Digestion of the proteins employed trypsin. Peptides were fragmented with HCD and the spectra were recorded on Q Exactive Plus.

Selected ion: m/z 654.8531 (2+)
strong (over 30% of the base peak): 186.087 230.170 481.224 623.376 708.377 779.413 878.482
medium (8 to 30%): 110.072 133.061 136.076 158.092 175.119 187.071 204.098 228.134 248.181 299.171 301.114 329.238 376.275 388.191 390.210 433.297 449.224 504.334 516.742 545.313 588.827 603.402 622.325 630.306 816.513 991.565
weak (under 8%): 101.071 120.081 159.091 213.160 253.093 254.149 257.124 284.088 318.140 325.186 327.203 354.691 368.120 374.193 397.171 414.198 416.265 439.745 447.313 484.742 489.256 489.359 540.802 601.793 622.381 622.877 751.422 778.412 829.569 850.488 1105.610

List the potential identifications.
- [+229.1629]-VSEYAVLNAN (99%)

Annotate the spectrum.
- y1 +N, 133.061
- y2 +A, 204.098
- y3 +N, 318.140
- b1 +[+229.1629]-V, 329.238
- b3 +SE, 545.313
- b4 +Y, 708.377
- b5 +A, 779.413
- b6 +V, 878.482
- b7 +L, 991.565
- b8 +N, 1105.610
- y2-H2O, 186.087
- y2-NH3, 187.071
- y3-NH3, 301.114
- y4-NH3, 414.198
- a5, 751.422
- a6, 850.488
- int LNA, 299.171
- int VLN, 327.203
- immonium Y, 136.076
- tag ion, 230.170

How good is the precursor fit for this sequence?
Compared with the calculated m/z (654.8535), the error amounts to -0.6 ppm.

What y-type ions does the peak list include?
y1, y2 and y3.

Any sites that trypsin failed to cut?
No site was missed.